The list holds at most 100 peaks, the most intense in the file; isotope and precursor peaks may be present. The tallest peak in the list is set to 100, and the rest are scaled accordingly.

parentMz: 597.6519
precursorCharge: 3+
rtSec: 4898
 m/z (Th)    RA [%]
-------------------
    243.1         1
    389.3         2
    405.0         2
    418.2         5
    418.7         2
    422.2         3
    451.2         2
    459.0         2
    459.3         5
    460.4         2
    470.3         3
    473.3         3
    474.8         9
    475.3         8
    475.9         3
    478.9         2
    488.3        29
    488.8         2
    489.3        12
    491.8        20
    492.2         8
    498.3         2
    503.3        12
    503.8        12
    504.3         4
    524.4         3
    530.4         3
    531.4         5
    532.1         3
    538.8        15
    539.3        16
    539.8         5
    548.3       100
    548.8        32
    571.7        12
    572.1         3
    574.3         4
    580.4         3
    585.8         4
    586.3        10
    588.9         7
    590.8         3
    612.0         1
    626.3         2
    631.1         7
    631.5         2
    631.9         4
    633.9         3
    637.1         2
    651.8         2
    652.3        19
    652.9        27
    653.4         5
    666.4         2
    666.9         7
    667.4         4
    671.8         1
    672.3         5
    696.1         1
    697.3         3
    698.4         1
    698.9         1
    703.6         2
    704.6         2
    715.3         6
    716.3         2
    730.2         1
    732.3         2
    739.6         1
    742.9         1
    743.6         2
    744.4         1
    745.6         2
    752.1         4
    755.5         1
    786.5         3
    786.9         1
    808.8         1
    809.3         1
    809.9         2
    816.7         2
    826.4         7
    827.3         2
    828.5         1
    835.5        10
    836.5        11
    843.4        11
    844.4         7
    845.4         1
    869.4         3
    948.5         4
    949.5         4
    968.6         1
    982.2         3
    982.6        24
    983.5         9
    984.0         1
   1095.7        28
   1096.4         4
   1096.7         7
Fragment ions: y4 = 488.3, y7 +ANL = 786.5, y8 +G = 843.4, y8^2 = 422.2, y9^2 +L = 478.9, b3 +(+304.21)-GFY = 672.3, b4 +Y = 835.5, b5 +L = 948.5, b5^2 = 474.8, b6^2 +G = 503.8, b7^2 +A = 538.8, b9^2 +NL = 652.3, y8 13C = 844.4
Proposed sequence: (+304.21)-GFYYLGANLPSER, 90%
Elemental formula: C77[13C]7H124N18[15N]2O23 | Calculated monoisotopic mass: 1789.9324 Da | Precursor error: +0.8 ppm | Species: Streptomyces formicae | Neutral mass: 1789.934 Da | Order taken from the database: G1-Y3, N8-L9, P10-R13

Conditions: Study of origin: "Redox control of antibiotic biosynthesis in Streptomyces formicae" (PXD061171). The sample comes from Streptomyces formicae. The sample: material: whole-cell biomass; medium: SFM agar; time: 5 days growth. Protein cleavage by trypsin. Acquisition details: instrument Orbitrap Eclipse, fragmentation CID. Fragments were measured at unit resolution, so match them within 0.5 m/z.